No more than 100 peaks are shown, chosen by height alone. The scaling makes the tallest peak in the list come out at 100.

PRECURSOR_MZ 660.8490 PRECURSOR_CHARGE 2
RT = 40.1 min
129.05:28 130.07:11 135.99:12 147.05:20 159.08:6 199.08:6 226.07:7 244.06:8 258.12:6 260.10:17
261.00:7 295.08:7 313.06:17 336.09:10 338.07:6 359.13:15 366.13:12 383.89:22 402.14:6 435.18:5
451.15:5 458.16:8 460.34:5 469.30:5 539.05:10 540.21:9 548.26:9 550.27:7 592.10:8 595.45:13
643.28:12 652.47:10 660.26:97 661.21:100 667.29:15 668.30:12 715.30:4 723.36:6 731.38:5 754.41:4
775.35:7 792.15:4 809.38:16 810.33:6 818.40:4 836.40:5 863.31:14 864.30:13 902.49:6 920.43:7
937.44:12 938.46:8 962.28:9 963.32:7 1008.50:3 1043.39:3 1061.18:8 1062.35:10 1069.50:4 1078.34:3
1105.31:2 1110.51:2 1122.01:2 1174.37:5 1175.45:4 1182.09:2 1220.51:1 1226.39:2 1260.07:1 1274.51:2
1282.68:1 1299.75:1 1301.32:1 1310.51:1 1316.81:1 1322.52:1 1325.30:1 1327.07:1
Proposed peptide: (-17.03)-QNSAQDVHVVLK (prob. 0.99)
Monoisotopic mass: 1319.6834 Da; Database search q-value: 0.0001; Order taken from the database: Q1-N2, D6-V7
Identified fragments: y(1)-H2O at 129.05, y(1) at 147.05, b(2) at 226.07, y(2) at 260.10, b(3)-H2O at 295.08, b(3) at 313.06, y(3) at 359.13, b(4)-H2O at 366.13, y(4) at 458.16, y(8)-H2O^2 at 460.34, y(8)^2 at 469.30, y(10)^2 at 548.26, y(5) at 595.45, y(7) at 809.38, y(7) iso1 at 810.33, b(8) at 863.31, y(8)-NH3 at 920.43, y(8) at 937.44, y(8) iso1 at 938.46, b(9) at 962.28, b(9) iso1 at 963.32, y(9) at 1008.50, b(10)-H2O at 1043.39, b(11) at 1174.37, b(11) iso1 at 1175.45

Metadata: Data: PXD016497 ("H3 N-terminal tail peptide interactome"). The sample originates from Xenopus laevis. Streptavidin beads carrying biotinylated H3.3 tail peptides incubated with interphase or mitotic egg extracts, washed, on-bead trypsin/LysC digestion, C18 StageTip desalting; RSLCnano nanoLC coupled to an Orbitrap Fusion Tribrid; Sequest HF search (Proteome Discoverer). The sample: material: egg extract; extract: biotinylated H3.3 N-terminal tail peptide pull-down, streptavidin beads. The proteins were cleaved with trypsin. Fragmentation by HCD. Fragment tolerance: 0.5 m/z.